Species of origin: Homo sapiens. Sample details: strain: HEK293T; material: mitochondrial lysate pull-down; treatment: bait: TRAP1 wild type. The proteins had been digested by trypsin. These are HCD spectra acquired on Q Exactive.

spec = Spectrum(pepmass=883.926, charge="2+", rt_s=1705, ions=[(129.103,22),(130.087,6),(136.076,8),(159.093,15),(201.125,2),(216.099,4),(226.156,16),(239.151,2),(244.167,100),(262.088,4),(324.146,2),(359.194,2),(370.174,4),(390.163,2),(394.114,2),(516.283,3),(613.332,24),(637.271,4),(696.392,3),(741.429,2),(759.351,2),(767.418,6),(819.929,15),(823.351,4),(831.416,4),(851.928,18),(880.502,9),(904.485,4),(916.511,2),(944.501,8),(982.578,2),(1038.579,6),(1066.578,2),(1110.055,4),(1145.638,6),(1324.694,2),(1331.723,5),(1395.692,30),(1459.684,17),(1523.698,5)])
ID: RM[Oxidation]NTLQAIWMM[Oxidation]DPK, probability 50% / RM[Oxidation]NTLQAIWM[Oxidation]MDPK, probability 40%
Organism: Homo sapiens | Neutral mass: 1765.837 Da
Ion assignments, assuming the first:
129.103 → y(1)-H2O
130.087 → y(1)-NH3
159.093 → W immonium
226.156 → y(2)-H2O
244.167 → y(2)
359.194 → y(3)
394.114 → internal-MM[Oxidation]D
637.271 → y(5)
759.351 → y(6)-CH4SO
767.418 → b(7)-CH4SO
823.351 → y(6)
831.416 → b(7)
851.928 → precursor-CH4SO++
880.502 → b(8)-CH4SO
916.511 → a(8)
944.501 → b(8)
1066.578 → b(9)-CH4SO
1459.684 → b(12)-CH4SO
1523.698 → b(12)